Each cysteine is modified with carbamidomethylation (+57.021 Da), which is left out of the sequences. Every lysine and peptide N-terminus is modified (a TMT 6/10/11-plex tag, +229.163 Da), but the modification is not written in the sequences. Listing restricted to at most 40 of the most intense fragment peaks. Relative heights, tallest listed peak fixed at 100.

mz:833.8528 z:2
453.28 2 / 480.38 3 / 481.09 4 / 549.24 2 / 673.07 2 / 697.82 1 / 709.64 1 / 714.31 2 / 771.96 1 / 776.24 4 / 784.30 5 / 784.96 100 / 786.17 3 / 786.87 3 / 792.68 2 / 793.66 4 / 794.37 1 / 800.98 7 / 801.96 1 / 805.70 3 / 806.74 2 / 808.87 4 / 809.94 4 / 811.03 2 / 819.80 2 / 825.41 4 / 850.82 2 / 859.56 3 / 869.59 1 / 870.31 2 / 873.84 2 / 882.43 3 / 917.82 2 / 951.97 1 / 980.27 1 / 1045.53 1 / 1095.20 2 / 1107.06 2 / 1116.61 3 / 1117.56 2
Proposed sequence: GPS[Phospho]AEMQGYMMR
Match confidence: 0.90
Elemental formula: C63[13C]4H109N17[15N]O23PS3; Monoisotopic mass: 1665.6917 Da; Error: -0.4 ppm; Bonds covered: 2 of 11; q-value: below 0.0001; Observed mass: 1665.691 Da; Order taken from the database: G1-S3, A4-M6, Q7-R12
Annotated peaks: y9 = 1116.61, b6 = 882.43, b3-H3PO4 = 453.28, b6-H3PO4 = 784.30, p-H3PO4(2+) = 784.96, y9 isotope = 1117.56

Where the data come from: The sample analysed here came from Mus musculus. The peptides come from proteins digested with trypsin. Spectra were acquired by CID fragmentation; the instrument was Orbitrap Fusion. Low-resolution MS/MS; allow 0.5 m/z on fragment masses.